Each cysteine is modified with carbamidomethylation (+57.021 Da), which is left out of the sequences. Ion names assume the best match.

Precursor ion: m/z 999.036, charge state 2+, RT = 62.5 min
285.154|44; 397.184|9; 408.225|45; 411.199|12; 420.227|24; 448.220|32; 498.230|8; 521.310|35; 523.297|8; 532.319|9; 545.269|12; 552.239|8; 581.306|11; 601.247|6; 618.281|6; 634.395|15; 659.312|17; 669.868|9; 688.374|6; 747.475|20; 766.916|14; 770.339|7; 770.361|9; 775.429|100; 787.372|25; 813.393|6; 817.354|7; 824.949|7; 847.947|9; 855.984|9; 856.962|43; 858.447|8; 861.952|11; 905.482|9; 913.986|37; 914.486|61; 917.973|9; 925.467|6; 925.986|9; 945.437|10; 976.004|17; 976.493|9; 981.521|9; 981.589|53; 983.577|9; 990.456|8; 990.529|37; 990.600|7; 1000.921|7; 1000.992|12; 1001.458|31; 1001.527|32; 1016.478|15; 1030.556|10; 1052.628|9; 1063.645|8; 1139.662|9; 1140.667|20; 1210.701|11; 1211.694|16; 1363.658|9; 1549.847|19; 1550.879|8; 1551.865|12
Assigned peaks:
408.225 y4
521.310 y5
634.395 y6
747.475 y7
981.589 y9
1052.628 y10
1139.662 y11
1210.701 y12
669.868 y13++
1549.847 y15
775.429 y15++
856.962 y16++
913.986 y17++
285.154 b3
448.220 b4
545.269 b5
659.312 b6
787.372 b7
945.437 b9
1016.478 b10
1363.658 b13
925.986 b18++
766.916 y15-NH3++
847.947 y16-H2O++
905.482 y17-NH3++
770.339 b7-NH3
420.227 a4
990.529 prec-NH3++
411.199 int PNQA
498.230 int PNQAS
914.486 y17++ M+1
Suggested sequence: GINYPNQASAPHLILGGFK
Probability correct: 99%
Calculated monoisotopic mass: 1996.0530 Da; Cleavage: one end was not made by the enzyme

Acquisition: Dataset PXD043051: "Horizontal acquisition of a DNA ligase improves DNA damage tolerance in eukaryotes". The sample under study is from Adineta vaga. Protein digestion was performed with trypsin. For these measurements the instrument was timsTOF Pro.